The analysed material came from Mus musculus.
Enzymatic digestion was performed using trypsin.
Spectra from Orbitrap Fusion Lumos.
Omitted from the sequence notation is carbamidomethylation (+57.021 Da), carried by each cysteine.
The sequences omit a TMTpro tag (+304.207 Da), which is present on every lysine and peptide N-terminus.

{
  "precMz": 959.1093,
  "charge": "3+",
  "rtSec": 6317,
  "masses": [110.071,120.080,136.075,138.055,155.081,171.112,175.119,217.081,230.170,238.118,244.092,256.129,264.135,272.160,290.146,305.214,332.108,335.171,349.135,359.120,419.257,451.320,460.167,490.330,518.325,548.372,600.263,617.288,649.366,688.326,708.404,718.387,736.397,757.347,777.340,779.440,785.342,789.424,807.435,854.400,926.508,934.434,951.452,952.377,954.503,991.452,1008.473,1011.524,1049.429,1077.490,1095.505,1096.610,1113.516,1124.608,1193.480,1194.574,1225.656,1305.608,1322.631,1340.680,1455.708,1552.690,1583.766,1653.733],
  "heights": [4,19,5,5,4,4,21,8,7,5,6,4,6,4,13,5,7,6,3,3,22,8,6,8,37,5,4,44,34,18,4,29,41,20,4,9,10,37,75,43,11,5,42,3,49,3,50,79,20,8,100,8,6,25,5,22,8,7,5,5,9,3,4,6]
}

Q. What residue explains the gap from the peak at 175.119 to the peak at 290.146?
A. Measured gap 115.027 versus residue mass 115.027: a match to aspartate (D).

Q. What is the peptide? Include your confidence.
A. NVMSAFGLTDDQVSGPPS(ph)APTEDR
ID confidence: high, 99%

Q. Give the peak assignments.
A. 175.119: y1 | 290.146: y2 | 617.288: y5 | 688.326: y6 | 952.377: y8 | 1049.429: y9 | 1193.480: y11 | 419.257: b1 | 518.325: b2 | 649.366: b3 | 736.397: b4 | 807.435: b5 | 954.503: b6 | 1011.524: b7 | 1124.608: b8 | 1225.656: b9 | 1340.680: b10 | 1455.708: b11 | 1583.766: b12 | 600.263: y5-NH3 | 757.347: y7-H3PO4 | 854.400: y8-H3PO4 | 951.452: y9-H3PO4 | 1008.473: y10-H3PO4 | 1095.505: y11-H3PO4 | 1194.574: y12-H3PO4 | 1322.631: y13-H3PO4 | 1552.690: y15-H3PO4 | 1653.733: y16-H3PO4 | 718.387: b4-H2O | 789.424: b5-H2O | 490.330: a2 | 708.404: a4 | 779.440: a5 | 926.508: a6 | 1096.610: a8 | 155.081: int(GP) | 171.112: int(GL) | 217.081: int(TD) | 244.092: int(DQ) | 272.160: int(GLT) | 332.108: int(TDD) | 359.120: int(DDQ) | 460.167: int(TDDQ) | 120.080: Imm-F | 305.214: tag ion

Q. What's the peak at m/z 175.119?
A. m/z 175.119 corresponds to y1, i.e. the last residue (R), charge 1+.

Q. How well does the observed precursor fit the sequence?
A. Since the calculated m/z is 959.1095, the error works out to -0.2 ppm.

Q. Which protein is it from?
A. TFG protein (Tfg, Q9Z1A1), residues 181 to 204.